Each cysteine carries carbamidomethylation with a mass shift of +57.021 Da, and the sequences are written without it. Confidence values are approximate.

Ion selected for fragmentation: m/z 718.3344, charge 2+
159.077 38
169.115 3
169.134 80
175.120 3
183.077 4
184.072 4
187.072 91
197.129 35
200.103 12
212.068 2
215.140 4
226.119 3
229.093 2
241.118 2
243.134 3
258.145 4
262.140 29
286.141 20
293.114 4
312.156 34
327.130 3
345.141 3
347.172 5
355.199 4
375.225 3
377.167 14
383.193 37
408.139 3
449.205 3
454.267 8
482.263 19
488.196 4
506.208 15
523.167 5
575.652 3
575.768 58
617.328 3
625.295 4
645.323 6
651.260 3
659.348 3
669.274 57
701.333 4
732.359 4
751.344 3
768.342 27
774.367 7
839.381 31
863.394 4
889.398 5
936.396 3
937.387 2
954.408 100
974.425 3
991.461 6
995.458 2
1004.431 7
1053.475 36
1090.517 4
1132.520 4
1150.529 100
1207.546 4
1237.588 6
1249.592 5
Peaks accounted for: 262.140 is y2+; 377.167 is y3+; 506.208 is y4+; 669.274 is y5+; 768.342 is y6+; 839.381 is y7+; 954.408 is y8+; 1053.475 is y9+; 1150.529 is y10+; 575.768 is y10++; 1249.592 is y11+; 187.072 is b2+; 286.141 is b3+; 383.193 is b4+; 482.263 is b5+; 488.196 is y4-H2O+; 651.260 is y5-H2O+; 936.396 is y8-H2O+; 937.387 is y8-NH3+; 1132.520 is y10-H2O+; 159.077 is a2+; 258.145 is a3+; 355.199 is a4+; 454.267 is a5+; 169.134 is VP-CO internal; 197.129 is VP internal; 293.114 is YE internal; 312.156 is PVD internal; 408.139 is YED internal; 449.205 is DAVY internal; 523.167 is YEDD internal; 645.323 is PVDAVY internal
Best match: GEVPVDAVYEDDK - secure, 99%
Mods: none; Elemental formula: C62H94N14O25; Cleavages seen: 10 of 12; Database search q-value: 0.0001; Order not shown by the fragments: G1-E2, D12-K13

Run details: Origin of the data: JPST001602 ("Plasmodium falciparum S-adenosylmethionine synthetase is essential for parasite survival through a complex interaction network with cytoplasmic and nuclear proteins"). Sample conditions: organism: Plasmodium falciparum; strain: NF54; extract: streptavidin pull-down of biotinylated proteins; method: nanoLC-MS/MS Orbitrap Exploris 480 DDA positive mode. Digestion was done with trypsin. Fragmentation | HCD.